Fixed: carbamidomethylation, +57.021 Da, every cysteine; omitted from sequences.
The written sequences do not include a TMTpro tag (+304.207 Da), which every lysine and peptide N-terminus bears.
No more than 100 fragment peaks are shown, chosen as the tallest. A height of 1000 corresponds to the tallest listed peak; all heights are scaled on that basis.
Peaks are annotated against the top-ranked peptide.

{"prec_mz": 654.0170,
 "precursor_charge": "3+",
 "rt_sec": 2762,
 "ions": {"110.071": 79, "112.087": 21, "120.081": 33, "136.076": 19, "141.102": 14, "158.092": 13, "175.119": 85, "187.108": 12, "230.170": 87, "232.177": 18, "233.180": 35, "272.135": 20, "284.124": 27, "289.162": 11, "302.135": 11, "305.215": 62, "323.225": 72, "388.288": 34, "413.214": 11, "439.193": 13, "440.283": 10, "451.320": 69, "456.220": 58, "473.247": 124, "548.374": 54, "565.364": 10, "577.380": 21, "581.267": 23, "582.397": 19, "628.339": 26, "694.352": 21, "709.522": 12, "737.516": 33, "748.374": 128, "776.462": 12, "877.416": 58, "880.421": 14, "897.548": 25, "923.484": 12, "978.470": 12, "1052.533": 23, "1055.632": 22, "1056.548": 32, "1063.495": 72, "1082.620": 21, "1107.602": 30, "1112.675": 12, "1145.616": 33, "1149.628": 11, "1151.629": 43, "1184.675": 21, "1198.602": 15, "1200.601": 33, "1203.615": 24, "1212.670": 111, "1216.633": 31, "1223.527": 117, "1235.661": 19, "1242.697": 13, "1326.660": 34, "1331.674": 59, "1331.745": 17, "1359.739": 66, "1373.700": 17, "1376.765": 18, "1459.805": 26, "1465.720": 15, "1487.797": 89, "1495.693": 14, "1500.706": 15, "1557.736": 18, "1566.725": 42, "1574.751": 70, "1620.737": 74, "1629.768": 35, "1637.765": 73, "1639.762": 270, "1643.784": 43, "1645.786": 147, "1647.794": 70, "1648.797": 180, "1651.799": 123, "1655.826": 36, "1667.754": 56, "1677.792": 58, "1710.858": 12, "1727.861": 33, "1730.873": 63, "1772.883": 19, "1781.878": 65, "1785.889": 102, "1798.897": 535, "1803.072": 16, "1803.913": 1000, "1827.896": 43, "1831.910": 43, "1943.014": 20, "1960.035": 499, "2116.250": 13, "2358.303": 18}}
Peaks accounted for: 112.087 = immonium R-NH3; 120.081 = immonium F; 158.092 = y1-NH3; 175.119 = y1; 272.135 = y2-NH3; 289.162 = y2; 305.215 = cleaved tag; 456.220 = y4-NH3; 473.247 = y4; 709.522 = a1; 737.516 = b1; 748.374 = y6; 877.416 = y7; 897.548 = b2; 1055.632 = a3; 1063.495 = y8; 1184.675 = a4; 1212.670 = b4; 1223.527 = y9; 1331.745 = a5; 1359.739 = b5; 1459.805 = a6; 1487.797 = b6; 1960.035 = p
Assignment: KCWEFQPSNR
Match confidence: very strong
Modifications: only the fixed ones
Elemental formula: C75[13C]14H136N20[15N]4O23S
Calculated monoisotopic mass: 1959.0282 Da
Error: +0.5 ppm
Backbone bonds with an ion: 8 of 9
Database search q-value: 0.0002
Protein's organism: Rattus norvegicus
Observed mass: 1959.029 Da

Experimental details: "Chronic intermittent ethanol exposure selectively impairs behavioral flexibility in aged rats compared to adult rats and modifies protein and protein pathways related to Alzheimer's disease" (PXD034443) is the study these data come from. Origin (species): Rattus norvegicus. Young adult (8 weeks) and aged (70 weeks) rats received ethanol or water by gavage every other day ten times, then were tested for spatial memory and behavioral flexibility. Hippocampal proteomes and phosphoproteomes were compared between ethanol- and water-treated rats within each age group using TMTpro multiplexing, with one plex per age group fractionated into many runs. Hippocampus homogenized in 8 M urea/HEPES by sonication, reduced with TCEP, alkylated with iodoacetamide, trypsin digested; TMTpro labelled, fractionated, phosphopeptides enriched for phospho runs; analysed on Q Exactive HF. Sample conditions: material: hippocampus; time: young adult (8 weeks old at start); tmt mix: ethanol gavage and water gavage rats; fraction: 13. The protease here was trypsin. MS used: Q Exactive HF.